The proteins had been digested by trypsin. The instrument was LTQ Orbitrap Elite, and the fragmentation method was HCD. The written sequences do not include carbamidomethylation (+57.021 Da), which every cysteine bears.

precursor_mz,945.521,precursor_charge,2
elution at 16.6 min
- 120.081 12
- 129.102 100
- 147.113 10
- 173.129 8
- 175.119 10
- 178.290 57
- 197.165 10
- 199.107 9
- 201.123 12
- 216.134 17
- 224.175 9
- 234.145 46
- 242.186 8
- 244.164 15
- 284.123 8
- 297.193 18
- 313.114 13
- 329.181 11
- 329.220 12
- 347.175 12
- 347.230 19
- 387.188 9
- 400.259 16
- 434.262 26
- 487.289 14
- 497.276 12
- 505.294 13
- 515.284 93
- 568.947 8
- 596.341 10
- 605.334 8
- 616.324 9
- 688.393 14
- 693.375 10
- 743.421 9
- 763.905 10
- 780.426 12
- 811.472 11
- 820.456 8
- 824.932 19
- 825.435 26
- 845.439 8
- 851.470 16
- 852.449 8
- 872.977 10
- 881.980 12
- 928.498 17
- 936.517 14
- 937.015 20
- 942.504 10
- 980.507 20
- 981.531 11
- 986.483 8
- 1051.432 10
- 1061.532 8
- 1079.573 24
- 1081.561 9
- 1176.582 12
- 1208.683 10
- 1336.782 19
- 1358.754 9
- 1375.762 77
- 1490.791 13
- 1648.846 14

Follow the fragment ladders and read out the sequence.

The precursor appears at m/z 945.521 with charge 2+; its neutral mass is 1889.027 Da.

For the y series, read from the C-terminus and start from water plus a proton (19.018):
y1 147.113: +128.095 = K
y2 234.145: +87.032 = S
y3 347.230: +113.085 = L/I
y4 434.262: +87.032 = S
y5 505.294: +71.032 = A
y7 780.426: +275.132 = a gap, perhaps F + Q, or K + M(+15.99)
y8 851.470: +71.044 = A
y9 980.507: +129.037 = E
y10 1079.573: +99.066 = V
y 1375.762: +296.189 = unidentified residues
y 1490.791: +115.029 = D
y 1648.846: +158.055 = a gap, perhaps A + S, or G + T
What remains between the final y ion and the whole peptide (MH+)? 241.19 = a gap, perhaps K + L/I

For the b series, read from the N-terminus and start from a proton (1.007):
b2 242.186: +241.179 = a gap, perhaps K + L/I
b3 329.220: +87.034 = S
b4 400.259: +71.039 = A
b5 515.284: +115.025 = D
b 811.472: +296.188 = unidentified residues

Result: {241.179}SAD{296.188}VEA{275.132}ASLSK, incomplete where a mass is shown. Mass does not tell L from I, so L stands for either.

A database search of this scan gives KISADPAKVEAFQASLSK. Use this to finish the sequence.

KI weighs 241.179, for the gap of 241.179.
PAK weighs 296.185, for the gap of 296.188.
FQ weighs 275.127, for the gap of 275.132.
The peptide's calculated mass is 1889.026 Da.

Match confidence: secure
Marked peaks: 120.081 (imm. F) | 129.102 (y1-H2O) | 147.113 (y1) | 173.129 (internal IS-CO) | 201.123 (internal IS) | 216.134 (y2-H2O) | 224.175 (b2-H2O) | 234.145 (y2) | 242.186 (b2) | 284.123 (internal ADP) | 297.193 (internal PAK) | 329.220 (b3) | 347.175 (internal AFQ) | 347.230 (y3) | 387.188 (internal ISAD) | 400.259 (b4) | 434.262 (y4) | 487.289 (y5-H2O) | 497.276 (b5-H2O) | 505.294 (y5) | 515.284 (b5) | 596.341 (internal PAKVEA) | 616.324 (y6-NH3) | 688.393 (y13++) | 693.375 (b13++) | 763.905 (b15-NH3++) | 780.426 (y7) | 811.472 (b8) | 824.932 (y16++) | 825.435 (y16++ isotope) | 851.470 (y8) | 936.517 (prec-H2O++) | 937.015 (prec-NH3++) | 980.507 (y9) | 1079.573 (y10) | 1375.762 (y13) | 1490.791 (y14) | 1648.846 (y16)